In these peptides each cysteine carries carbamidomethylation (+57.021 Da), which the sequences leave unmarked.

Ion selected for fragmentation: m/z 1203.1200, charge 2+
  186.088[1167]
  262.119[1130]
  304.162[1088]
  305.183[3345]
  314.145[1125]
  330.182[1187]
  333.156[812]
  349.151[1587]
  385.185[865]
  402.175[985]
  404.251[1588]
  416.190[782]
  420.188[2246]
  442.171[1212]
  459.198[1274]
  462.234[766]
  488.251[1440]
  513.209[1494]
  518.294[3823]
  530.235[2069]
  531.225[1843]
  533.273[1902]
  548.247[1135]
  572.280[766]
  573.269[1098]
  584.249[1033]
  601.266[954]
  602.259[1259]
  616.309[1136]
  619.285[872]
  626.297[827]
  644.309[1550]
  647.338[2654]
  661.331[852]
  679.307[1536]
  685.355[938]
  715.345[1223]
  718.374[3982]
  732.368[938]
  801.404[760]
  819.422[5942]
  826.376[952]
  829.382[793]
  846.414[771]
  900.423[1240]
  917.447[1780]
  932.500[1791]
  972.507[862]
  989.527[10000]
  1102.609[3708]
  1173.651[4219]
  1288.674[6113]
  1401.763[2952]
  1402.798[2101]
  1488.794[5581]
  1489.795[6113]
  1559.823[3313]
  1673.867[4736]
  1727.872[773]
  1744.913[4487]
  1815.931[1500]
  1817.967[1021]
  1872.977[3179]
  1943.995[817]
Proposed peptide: ISFNAGAANASIDALGLTAENVGTK
Match probability: 99%
Other candidates: n/a
PTMs: none
Elemental formula: C103H169N29O37
Calculated mass: 2404.2234 Da
Share of listed intensity explained: 80%
Neutral mass: 2404.225 Da
Order not fixed by the main ion series: I1-N4, G23-K25
Assigned peaks:
ion	m/z
y10	989.527
y13	1288.674
y15 isotope	1489.795
y8	819.422
y15	1488.794
y17	1673.867
y18	1744.913
y12	1173.651
y7	718.374
y5	518.294
y11	1102.609
y3	305.183
y16	1559.823
y20	1872.977
y14	1401.763
y6	647.338
int. SFNA	420.188
b5	533.273
y9	932.500
b10	917.447
y4	404.251
int. SFN	349.151
b7-NH3	644.309
y19	1815.931
b10-NH3	900.423
b8-NH3	715.345
b3-H2O	330.182
int. NA	186.088
int. FN	262.119
int. NAGA	314.145
b6-NH3	573.269
b8	732.368
y21++	972.507
b7	661.331
y21	1943.995
int. FNA	333.156
b9-NH3	829.382
y18-NH3	1727.872
b9	846.414
b4	462.234
b6-H2O	572.280
y8-H2O	801.404

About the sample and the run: Conditions of this sample: organism: Bdellovibrio bacteriovorus; material: cells; extract: whole cell extract; method: Q Exactive, HCD, 120 min gradient. Proteins were subjected to digestion with trypsin. Fragmentation type: HCD.